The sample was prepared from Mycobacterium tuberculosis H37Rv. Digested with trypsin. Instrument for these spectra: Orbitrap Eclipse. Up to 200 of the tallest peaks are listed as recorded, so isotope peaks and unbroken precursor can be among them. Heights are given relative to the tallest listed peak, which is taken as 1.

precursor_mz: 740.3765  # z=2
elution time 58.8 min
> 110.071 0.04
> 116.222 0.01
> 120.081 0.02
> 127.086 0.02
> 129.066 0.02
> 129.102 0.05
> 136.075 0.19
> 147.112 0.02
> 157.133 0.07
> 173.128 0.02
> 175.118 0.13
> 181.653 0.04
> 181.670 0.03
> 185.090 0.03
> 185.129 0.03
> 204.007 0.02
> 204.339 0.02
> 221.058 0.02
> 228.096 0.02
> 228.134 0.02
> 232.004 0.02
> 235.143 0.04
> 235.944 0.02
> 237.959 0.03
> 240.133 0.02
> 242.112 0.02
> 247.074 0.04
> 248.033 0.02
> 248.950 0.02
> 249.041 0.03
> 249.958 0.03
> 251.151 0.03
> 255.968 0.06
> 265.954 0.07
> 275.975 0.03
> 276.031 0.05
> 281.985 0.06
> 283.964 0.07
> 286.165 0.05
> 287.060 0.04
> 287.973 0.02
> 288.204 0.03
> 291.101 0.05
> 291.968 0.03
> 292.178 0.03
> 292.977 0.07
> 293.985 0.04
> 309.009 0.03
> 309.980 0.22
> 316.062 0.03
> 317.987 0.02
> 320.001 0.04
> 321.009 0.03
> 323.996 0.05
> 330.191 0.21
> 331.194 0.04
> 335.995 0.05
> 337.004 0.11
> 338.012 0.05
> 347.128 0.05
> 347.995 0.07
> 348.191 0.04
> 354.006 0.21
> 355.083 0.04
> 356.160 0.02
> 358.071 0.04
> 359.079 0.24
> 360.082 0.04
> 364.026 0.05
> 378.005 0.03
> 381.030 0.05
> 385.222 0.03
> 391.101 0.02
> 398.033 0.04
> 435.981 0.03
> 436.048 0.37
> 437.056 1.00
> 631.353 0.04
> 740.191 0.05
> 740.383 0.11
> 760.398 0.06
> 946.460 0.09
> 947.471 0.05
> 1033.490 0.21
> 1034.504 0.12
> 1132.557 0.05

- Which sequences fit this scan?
  ALYVSGEESAGQIR
Assignment confidence: secure, 99%

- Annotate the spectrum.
  y1	175.118
y2	288.204
y6	631.353
y7	760.398
y9	946.460
y10	1033.490
y11	1132.557
b2	185.129
b3	348.191
a2	157.133
imm(Y)	136.075
y9 iso1	947.471

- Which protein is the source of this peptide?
  DNA repair protein RadA (radA, P9WHJ9), residues 119 to 132.

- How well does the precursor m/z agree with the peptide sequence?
  By calculation the m/z is 740.3755, which means an error of +1.3 ppm.

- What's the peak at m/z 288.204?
  The ion at m/z 288.204 is y2, corresponding to the last 2 residues (IR), charge 1+.

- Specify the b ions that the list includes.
  b2 and b3.